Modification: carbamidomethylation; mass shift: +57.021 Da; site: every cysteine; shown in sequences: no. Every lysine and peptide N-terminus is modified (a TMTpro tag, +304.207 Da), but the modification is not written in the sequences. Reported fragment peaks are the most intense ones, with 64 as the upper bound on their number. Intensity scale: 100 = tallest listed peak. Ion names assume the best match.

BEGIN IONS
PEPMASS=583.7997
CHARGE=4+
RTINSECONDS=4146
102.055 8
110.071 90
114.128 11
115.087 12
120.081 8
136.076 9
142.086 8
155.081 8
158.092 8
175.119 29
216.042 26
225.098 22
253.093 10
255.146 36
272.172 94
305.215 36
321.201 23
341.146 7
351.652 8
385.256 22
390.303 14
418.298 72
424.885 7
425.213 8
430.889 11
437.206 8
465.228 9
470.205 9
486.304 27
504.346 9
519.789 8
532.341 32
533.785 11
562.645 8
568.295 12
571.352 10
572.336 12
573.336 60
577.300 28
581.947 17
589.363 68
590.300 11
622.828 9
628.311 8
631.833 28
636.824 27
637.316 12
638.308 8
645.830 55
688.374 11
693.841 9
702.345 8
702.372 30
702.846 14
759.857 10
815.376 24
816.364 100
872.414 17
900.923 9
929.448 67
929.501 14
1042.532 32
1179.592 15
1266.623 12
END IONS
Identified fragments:
y1: 175.119
y2: 272.172
y3: 385.256
y4: 486.304
y5: 573.336
y6: 816.364
y7: 929.448
y7(2+): 465.228
y8: 1042.532
y9: 1179.592
y9(2+): 590.300
y10: 1266.623
y11(2+): 702.345
y12(2+): 759.857
y14(2+): 872.414
y14(3+): 581.947
y15(2+): 900.923
b1: 418.298
b2: 532.341
b3: 589.363
b6: 929.501
b7(2+): 533.785
b8(2+): 577.300
b9(2+): 645.830
b9(3+): 430.889
b10(2+): 702.372
y1-NH3: 158.092
y2-NH3: 255.146
y13-NH3(2+): 815.376
b3-H2O: 571.352
b3-NH3: 572.336
b8-H2O(2+): 568.295
b9-H2O(2+): 636.824
b9-NH3(2+): 637.316
a1: 390.303
a2: 504.346
int. GP: 155.081
int. HS: 225.098
int. DH: 253.093
int. PQD: 341.146
int. LLY[+79.9663]: 470.205
imm H: 110.071
imm Y: 136.076
imm Y(ph): 216.042
whole tag: 305.215
y11(2+) 13C: 702.846
Proposed peptides:
#1 LNGPQDHSHLLY[+79.9663]STIPR | 99%
Chemical formula: C94[13C]7H160N27[15N]2O32P
Theoretical neutral mass: 2331.1697 Da
Precursor error: -0.0 ppm
Intensity explained: 87%
Taxon: Homo sapiens
Precursor neutral mass: 2331.170 Da

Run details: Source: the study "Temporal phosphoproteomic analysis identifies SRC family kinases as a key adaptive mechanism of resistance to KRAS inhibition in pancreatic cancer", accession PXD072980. The sample analysed here came from Homo sapiens. Experimental condition: material: pancreatic cancer cells. Digestion enzyme: trypsin. How were the spectra acquired? On Orbitrap Exploris 480, using HCD.